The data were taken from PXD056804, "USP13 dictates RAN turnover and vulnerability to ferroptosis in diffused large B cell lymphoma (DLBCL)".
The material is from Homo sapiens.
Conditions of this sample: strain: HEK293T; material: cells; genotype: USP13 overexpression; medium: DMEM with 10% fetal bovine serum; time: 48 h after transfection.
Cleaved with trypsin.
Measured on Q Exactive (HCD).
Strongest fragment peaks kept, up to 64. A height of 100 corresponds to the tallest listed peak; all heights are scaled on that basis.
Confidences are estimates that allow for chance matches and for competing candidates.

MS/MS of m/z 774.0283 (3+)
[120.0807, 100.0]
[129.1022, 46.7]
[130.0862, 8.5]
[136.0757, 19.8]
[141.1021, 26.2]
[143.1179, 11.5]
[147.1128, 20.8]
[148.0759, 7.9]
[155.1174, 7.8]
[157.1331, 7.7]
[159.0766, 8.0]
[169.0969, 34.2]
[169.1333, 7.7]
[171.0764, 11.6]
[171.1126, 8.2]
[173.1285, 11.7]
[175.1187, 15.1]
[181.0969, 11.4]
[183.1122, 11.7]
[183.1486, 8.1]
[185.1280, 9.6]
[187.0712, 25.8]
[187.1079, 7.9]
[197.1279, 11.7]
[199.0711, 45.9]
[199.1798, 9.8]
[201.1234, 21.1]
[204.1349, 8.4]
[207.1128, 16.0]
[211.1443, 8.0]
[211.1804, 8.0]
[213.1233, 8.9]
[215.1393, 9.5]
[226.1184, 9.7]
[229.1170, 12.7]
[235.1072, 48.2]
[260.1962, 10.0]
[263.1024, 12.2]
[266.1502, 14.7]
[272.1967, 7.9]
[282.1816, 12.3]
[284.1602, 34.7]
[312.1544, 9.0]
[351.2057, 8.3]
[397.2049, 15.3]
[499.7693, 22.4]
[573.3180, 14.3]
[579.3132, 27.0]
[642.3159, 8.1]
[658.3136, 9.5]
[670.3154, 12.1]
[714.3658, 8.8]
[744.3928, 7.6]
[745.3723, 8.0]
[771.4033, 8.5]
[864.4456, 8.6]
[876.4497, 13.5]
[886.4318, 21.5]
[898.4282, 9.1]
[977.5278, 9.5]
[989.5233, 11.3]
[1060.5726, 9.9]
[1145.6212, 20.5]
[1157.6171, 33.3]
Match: N[Deamidated]FGEEVDDESLKELFSQFGK via the M+1 peak, probability 0.40
Annotation:
[120.0807, 100.0] (Imm-F)
[129.1022, 46.7] (y1-H2O)
[130.0862, 8.5] (y1-NH3)
[136.0757, 19.8] (n/a)
[141.1021, 26.2] (n/a)
[143.1179, 11.5] (n/a)
[147.1128, 20.8] (y1)
[148.0759, 7.9] (n/a)
[155.1174, 7.8] (n/a)
[157.1331, 7.7] (n/a)
[159.0766, 8.0] (n/a)
[169.0969, 34.2] (n/a)
[169.1333, 7.7] (n/a)
[171.0764, 11.6] (n/a)
[171.1126, 8.2] (n/a)
[173.1285, 11.7] (n/a)
[175.1187, 15.1] (n/a)
[181.0969, 11.4] (n/a)
[183.1122, 11.7] (n/a)
[183.1486, 8.1] (n/a)
[185.1280, 9.6] (n/a)
[187.0712, 25.8] (n/a)
[187.1079, 7.9] (y2-NH3)
[197.1279, 11.7] (n/a)
[199.0711, 45.9] (n/a)
[199.1798, 9.8] (n/a)
[201.1234, 21.1] (n/a)
[204.1349, 8.4] (y2)
[207.1128, 16.0] (n/a)
[211.1443, 8.0] (n/a)
[211.1804, 8.0] (n/a)
[213.1233, 8.9] (n/a)
[215.1393, 9.5] (n/a)
[226.1184, 9.7] (n/a)
[229.1170, 12.7] (n/a)
[235.1072, 48.2] (a2)
[260.1962, 10.0] (n/a)
[263.1024, 12.2] (b2)
[266.1502, 14.7] (n/a)
[272.1967, 7.9] (n/a)
[282.1816, 12.3] (n/a)
[284.1602, 34.7] (n/a)
[312.1544, 9.0] (n/a)
[351.2057, 8.3] (y3)
[397.2049, 15.3] (n/a)
[499.7693, 22.4] (n/a)
[573.3180, 14.3] (n/a)
[579.3132, 27.0] (n/a)
[642.3159, 8.1] (n/a)
[658.3136, 9.5] (n/a)
[670.3154, 12.1] (n/a)
[714.3658, 8.8] (n/a)
[744.3928, 7.6] (n/a)
[745.3723, 8.0] (n/a)
[771.4033, 8.5] (n/a)
[864.4456, 8.6] (n/a)
[876.4497, 13.5] (n/a)
[886.4318, 21.5] (n/a)
[898.4282, 9.1] (n/a)
[977.5278, 9.5] (n/a)
[989.5233, 11.3] (n/a)
[1060.5726, 9.9] (n/a)
[1145.6212, 20.5] (n/a)
[1157.6171, 33.3] (n/a)